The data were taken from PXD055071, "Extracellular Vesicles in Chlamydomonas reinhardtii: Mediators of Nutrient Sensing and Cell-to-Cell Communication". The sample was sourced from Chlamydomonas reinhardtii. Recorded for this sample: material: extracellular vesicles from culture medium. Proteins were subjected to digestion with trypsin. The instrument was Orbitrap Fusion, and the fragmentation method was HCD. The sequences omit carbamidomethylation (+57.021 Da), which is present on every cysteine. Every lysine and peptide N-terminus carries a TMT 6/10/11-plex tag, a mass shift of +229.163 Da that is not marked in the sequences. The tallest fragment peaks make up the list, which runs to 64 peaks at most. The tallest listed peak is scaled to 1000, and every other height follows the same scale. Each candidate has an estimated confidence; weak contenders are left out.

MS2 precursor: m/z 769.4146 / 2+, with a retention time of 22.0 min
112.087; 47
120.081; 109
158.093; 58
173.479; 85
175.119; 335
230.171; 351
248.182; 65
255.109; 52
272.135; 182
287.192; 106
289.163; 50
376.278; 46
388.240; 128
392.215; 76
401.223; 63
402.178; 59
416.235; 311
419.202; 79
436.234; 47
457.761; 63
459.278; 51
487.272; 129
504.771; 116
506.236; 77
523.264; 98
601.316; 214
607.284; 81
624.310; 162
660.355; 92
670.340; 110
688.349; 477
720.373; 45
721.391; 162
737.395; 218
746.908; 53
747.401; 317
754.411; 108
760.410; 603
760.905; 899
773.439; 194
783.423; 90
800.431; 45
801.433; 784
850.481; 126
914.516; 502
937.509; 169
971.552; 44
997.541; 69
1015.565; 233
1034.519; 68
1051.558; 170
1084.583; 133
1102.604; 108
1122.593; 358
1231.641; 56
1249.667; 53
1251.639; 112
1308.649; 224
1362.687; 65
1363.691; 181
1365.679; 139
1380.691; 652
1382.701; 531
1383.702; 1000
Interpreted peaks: 175.119 [y1], 289.163 [y2], 436.234 [y3], 523.264 [y4], 624.310 [y5], 737.395 [y6], 850.481 [y7], 937.509 [y8], 1051.558 [y9], 1122.593 [y10], 1251.639 [y11], 287.192 [b1], 416.235 [b2], 487.272 [b3], 601.316 [b4], 688.349 [b5], 801.433 [b6], 914.516 [b7], 1015.565 [b8], 1102.604 [b9], 1249.667 [b10], 158.093 [y1-17], 272.135 [y2-17], 419.202 [y3-17], 506.236 [y4-17], 607.284 [y5-17], 720.373 [y6-17], 1034.519 [y9-17], 670.340 [b5-18], 783.423 [b6-18], 1084.583 [b9-18], 388.240 [a2], 459.278 [a3], 660.355 [a5], 773.439 [a6], 760.410 [p-18^2], 760.905 [p-17^2], 112.087 [imm. R-17], 120.081 [imm. F], 230.171 [intact tag]
Match: GEANSIITSFNR
Estimated probability: 99%
Modified residues: only the fixed ones
Chemical formula: C63[13C]4H109N18[15N]O22
Monoisotopic mass: 1536.8099 Da
Precursor error: +3.1 ppm
Matched intensity: 66%
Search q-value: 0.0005
Protein's organism: Chlamydomonas reinhardtii